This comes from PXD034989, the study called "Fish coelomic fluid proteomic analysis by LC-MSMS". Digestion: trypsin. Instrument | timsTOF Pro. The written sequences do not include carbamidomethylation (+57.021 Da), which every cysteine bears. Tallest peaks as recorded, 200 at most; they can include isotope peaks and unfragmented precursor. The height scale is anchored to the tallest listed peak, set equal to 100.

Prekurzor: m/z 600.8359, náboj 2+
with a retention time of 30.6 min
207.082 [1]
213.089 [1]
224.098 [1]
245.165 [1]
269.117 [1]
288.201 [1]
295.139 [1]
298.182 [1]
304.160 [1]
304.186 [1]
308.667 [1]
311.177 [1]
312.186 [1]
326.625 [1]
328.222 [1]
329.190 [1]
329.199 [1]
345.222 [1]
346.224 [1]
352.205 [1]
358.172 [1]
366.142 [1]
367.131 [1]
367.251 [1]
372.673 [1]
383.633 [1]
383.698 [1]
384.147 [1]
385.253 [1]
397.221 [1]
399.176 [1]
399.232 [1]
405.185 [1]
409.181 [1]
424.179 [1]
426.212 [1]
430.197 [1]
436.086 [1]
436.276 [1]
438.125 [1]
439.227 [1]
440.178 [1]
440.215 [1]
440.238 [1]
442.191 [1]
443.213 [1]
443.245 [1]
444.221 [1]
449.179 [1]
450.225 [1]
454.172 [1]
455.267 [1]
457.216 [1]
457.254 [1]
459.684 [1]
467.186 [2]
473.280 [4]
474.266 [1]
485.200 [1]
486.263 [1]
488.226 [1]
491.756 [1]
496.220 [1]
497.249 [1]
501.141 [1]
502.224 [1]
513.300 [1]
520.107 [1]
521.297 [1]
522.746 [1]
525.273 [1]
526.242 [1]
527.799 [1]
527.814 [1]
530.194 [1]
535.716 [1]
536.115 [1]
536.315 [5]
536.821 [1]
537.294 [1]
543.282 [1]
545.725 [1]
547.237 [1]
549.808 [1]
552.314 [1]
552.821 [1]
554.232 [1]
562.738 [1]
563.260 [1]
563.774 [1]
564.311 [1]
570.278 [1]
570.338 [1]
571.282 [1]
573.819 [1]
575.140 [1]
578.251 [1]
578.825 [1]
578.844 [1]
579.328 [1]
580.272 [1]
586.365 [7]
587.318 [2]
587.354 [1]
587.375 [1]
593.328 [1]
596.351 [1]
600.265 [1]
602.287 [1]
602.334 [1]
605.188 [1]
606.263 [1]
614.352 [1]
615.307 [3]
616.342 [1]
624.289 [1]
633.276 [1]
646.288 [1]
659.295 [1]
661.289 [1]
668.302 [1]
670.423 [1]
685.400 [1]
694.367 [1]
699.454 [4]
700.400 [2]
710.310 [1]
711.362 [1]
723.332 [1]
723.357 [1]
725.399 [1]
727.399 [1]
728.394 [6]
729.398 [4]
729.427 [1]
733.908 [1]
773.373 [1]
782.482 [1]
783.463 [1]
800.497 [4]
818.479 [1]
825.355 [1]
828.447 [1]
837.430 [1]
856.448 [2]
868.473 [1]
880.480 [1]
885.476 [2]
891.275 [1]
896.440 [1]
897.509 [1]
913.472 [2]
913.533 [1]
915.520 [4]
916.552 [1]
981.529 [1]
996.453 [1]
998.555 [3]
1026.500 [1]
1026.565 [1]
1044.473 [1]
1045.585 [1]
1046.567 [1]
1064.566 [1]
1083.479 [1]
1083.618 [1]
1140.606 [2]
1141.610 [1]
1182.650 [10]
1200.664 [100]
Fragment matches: 288.201 = y2 | 345.222 = y3 | 473.280 = y4 | 586.365 = y5 | 699.454 = y6 | 800.497 = y7 | 915.520 = y8 | 536.315 = y9²⁺ | 502.224 = b4 | 615.307 = b5 | 728.394 = b6 | 856.448 = b7 | 913.472 = b8 | 455.267 = y4-H2O | 782.482 = y7-H2O | 783.463 = y7-NH3 | 897.509 = y8-H2O | 527.799 = y9-NH3²⁺ | 384.147 = b3-NH3 | 485.200 = b4-NH3 | 711.362 = b6-NH3 | 896.440 = b8-NH3 | 700.400 = a6 | 885.476 = a8 | 1200.664 = precursor | 328.222 = TII internal | 486.263 = RDTI internal | 536.821 = y9²⁺ iso1 | 729.398 = b6 iso1
Putative peptide: ERDTIIQGLR (confidence 0.99)
Calculated monoisotopic mass: 1199.6622 Da
Source protein: Metalloendopeptidase (LOC116045230, A0A8D0ASB3)
Measured neutral mass: 1199.657 Da
Residues the ladder does not order: L9-R10